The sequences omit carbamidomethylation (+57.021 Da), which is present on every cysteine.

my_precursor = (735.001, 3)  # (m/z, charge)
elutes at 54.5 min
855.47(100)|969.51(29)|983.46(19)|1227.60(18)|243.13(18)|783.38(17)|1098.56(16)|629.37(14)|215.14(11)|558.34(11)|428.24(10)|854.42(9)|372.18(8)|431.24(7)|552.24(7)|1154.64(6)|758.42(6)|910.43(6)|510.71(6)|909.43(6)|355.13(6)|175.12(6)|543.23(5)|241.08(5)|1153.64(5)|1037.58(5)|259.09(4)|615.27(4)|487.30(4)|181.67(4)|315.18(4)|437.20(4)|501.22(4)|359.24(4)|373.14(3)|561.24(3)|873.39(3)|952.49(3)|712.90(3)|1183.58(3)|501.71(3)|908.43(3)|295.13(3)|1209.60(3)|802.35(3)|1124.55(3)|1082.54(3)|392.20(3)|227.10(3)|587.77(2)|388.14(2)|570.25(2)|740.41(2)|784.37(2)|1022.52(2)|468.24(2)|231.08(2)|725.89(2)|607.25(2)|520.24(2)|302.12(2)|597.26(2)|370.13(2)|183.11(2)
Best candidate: ESHPHDVAM[Oxidation]TVEAPNYYAR
Estimated confidence: 90%
Close rivals: n/a
Molecular formula: C95H139N27O32S
Organism: Mycobacterium tuberculosis
Precursor neutral mass: 2201.981 Da
Labelled peaks:
- y1, 175.12
- y6, 783.38
- y6++, 392.20
- y7, 854.42
- y8, 983.46
- y9, 1082.54
- y10, 1183.58
- b7, 802.35
- b8, 873.39
- b8++, 437.20
- b9++, 510.71
- b10++, 561.24
- b5-H2O, 570.25
- b9-H2O++, 501.71
- b10-H2O++, 552.24
Likely co-fragmented peptide: TGRPLIGINDGAGAR, charge 2, m/z 734.41; its peaks: b3 315.18, y5 431.24, b10 1037.58, y12 1153.64

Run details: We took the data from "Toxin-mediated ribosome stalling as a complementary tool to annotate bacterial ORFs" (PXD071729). The analysed material came from Mycobacterium tuberculosis H37Rv. The protease used was trypsin. Spectra were acquired on Orbitrap Eclipse.